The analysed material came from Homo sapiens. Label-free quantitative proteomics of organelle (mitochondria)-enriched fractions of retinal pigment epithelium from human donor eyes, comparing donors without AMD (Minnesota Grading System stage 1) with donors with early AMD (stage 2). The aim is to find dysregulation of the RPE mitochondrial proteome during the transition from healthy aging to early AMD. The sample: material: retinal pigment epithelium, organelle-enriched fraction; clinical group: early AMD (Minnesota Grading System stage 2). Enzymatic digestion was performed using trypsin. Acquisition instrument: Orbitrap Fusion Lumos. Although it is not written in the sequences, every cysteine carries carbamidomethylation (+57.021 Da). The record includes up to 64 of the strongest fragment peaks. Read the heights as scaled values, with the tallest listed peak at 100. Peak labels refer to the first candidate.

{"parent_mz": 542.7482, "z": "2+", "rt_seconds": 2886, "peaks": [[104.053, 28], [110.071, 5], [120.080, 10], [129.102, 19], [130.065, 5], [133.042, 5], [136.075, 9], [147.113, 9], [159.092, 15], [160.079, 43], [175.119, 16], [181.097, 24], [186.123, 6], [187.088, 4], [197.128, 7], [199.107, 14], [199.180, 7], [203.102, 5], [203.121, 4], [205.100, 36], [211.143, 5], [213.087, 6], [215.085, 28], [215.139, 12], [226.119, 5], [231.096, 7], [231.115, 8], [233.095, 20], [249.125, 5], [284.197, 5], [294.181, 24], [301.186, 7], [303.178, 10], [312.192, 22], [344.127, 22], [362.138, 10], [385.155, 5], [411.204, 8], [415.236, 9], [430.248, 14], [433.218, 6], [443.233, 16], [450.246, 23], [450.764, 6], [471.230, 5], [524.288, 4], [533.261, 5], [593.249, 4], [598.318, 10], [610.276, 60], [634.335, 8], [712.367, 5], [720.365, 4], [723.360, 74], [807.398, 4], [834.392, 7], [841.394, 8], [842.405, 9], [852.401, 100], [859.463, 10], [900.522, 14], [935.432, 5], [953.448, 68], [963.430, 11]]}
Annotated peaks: 175.119: y1 | 303.178: y2 | 450.246: y3 | 610.276: y4 | 723.360: y5 | 852.401: y6 | 953.448: y7 | 233.095: b2 | 362.138: b3 | 433.218: y3-NH3 | 593.249: y4-NH3 | 834.392: y6-H2O | 935.432: y7-H2O | 215.085: b2-H2O | 344.127: b3-H2O | 205.100: a2 | 203.102: internal TE-CO | 213.087: internal TE-H2O | 231.096: internal TE | 104.053: immonium M | 120.080: immonium F | 133.042: immonium C(cam)
Peptide: MTELCFQR [99%]
Molecular formula: C45H73N13O14S2
Mass error: -2.1 ppm
Cleavages seen: 7 of 7
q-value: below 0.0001
Protein: Mitochondrial import inner membrane translocase subunit Tim10 B (TIMM10B, Q9Y5J6)
Protein positions: 24-31